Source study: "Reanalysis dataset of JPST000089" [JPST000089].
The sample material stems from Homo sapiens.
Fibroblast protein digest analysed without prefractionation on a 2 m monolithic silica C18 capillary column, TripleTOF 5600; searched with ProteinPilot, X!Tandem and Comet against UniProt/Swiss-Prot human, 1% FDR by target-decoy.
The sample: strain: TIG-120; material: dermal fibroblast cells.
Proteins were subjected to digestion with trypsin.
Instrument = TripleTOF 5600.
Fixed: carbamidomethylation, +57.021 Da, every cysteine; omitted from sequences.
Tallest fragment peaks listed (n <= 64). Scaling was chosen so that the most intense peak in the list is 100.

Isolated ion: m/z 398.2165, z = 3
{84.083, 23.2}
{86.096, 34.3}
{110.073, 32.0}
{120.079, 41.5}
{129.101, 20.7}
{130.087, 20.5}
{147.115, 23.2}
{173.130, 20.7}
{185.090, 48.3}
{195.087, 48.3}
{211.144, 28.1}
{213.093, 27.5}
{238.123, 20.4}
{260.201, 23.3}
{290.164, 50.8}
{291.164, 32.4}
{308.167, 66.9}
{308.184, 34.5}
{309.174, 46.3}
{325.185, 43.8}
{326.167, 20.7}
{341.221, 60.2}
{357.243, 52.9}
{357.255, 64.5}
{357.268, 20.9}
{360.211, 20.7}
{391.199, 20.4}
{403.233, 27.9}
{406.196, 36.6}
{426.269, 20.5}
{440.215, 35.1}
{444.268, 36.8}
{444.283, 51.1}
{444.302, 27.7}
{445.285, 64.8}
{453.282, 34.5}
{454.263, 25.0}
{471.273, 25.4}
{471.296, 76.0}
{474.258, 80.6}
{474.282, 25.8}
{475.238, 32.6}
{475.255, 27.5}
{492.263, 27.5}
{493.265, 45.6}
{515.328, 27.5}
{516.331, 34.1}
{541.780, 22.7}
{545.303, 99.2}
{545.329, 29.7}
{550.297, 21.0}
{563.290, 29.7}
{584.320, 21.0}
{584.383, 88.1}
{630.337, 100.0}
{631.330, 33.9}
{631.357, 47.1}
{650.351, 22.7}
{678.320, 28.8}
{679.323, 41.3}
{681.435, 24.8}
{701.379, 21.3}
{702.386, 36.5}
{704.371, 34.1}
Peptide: HGLPSADAPSLK - very high
PTMs: none
Calculated monoisotopic mass: 1191.6248 Da
Cleavages seen: 8 of 11
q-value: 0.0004
Precursor neutral mass: 1191.628 Da
Order not fixed by the main ion series: H1-G2, P4-S5, P9-S10
Assignments:
86.096	immonium L/I
110.073	immonium H
129.101	y1-H2O
130.087	y1-NH3
147.115	y1
195.087	b2
260.201	y2
290.164	b3-H2O
308.167	b3
426.269	y4-H2O
444.283	y4
492.263	b5
515.328	y5
563.290	b6
630.337	y6
678.320	b7
701.379	y7